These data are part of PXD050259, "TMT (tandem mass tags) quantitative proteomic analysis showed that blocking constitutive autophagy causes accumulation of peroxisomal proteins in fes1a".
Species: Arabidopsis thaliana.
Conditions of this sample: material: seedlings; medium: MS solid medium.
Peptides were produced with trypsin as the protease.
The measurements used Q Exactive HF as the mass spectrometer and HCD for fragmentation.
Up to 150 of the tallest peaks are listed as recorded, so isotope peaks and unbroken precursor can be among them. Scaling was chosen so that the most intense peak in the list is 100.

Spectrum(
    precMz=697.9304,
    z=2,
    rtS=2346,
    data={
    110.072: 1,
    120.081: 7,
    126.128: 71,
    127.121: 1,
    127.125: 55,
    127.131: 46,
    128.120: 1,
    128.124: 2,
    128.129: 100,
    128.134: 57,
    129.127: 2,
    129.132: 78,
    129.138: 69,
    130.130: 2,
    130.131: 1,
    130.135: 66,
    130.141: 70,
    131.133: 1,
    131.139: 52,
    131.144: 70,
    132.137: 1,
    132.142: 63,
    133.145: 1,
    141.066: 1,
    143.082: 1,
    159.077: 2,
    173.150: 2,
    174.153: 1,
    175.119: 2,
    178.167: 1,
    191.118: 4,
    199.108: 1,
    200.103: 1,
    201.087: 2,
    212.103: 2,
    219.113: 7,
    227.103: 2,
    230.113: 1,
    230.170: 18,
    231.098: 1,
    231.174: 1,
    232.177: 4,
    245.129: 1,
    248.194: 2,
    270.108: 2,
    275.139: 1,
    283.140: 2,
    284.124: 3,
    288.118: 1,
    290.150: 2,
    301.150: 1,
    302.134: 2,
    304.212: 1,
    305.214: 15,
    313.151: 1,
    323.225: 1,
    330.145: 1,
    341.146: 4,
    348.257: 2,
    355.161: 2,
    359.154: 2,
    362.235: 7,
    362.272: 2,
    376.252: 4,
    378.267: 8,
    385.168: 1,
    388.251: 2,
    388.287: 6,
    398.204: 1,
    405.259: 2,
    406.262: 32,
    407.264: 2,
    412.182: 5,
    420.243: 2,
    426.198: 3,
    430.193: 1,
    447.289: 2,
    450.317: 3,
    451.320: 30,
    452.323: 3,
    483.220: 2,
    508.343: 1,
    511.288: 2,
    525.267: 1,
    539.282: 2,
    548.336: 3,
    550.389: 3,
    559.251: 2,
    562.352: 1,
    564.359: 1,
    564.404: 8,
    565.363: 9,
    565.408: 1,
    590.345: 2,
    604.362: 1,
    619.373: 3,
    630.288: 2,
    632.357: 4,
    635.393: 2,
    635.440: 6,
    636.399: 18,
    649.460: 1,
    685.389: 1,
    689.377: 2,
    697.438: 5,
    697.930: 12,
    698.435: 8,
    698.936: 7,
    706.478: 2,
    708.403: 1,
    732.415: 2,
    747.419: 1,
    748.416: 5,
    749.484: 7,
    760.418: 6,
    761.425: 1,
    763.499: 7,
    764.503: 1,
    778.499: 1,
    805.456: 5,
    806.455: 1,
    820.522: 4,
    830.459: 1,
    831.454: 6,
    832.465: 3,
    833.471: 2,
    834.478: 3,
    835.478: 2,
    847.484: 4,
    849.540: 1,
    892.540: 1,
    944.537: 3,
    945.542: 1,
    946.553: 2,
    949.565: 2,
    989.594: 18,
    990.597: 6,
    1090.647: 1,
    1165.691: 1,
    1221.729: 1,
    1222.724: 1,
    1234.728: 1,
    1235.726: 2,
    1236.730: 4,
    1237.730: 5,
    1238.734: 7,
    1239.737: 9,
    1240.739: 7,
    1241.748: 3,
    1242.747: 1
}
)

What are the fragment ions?
  451.32 y(1) +K(tmtpro)
  564.40 y(2) +L
  635.44 y(3) +A
  706.48 y(4) +A
  763.50 y(5) +G
  892.54 y(6) +E
  989.59 y(7) +P
  406.26 b(1) +(tmtpro)-T
  632.36 b(3) +PE
  689.38 b(4) +G
  760.42 b(5) +A
  831.45 b(6) +A
  944.54 b(7) +L
  378.27 a(1)
  604.36 a(3)
  697.93 p(2+)
  200.10 internal GAA
  284.12 internal PEG
  355.16 internal PEGA
  426.20 internal PEGAA
  539.28 internal PEGAAL
  305.21 whole tag
  126.13 tag reporter
  127.12 tag reporter
  127.13 tag reporter
  127.13 tag reporter
  128.12 tag reporter
  128.13 tag reporter
  128.13 tag reporter
  129.13 tag reporter
  129.13 tag reporter
  129.14 tag reporter
  130.13 tag reporter
  130.13 tag reporter
  130.14 tag reporter
  130.14 tag reporter
  131.13 tag reporter
  131.14 tag reporter
  131.14 tag reporter
  132.14 tag reporter
  132.14 tag reporter
  133.15 tag reporter
  407.26 b(1)+i
  452.32 y(1)+i
  565.41 y(2)+i
  698.44 p(2+)+i
  698.94 p(2+)+2i
  761.43 b(5)+i
  764.50 y(5)+i
  945.54 b(7)+i
  990.60 y(7)+i

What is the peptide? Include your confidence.
1. (tmtpro)-TPEGAALK(tmtpro) (almost certain, 99%)

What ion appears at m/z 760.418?
Identity of m/z 760.418: b(5) - the first 5 residues (TPEGA), charge 1+.

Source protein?
Chloroplast envelope quinone oxidoreductase homolog (CEQORH, Q9SV68), residues 208 to 215 (shared; other genes: 3).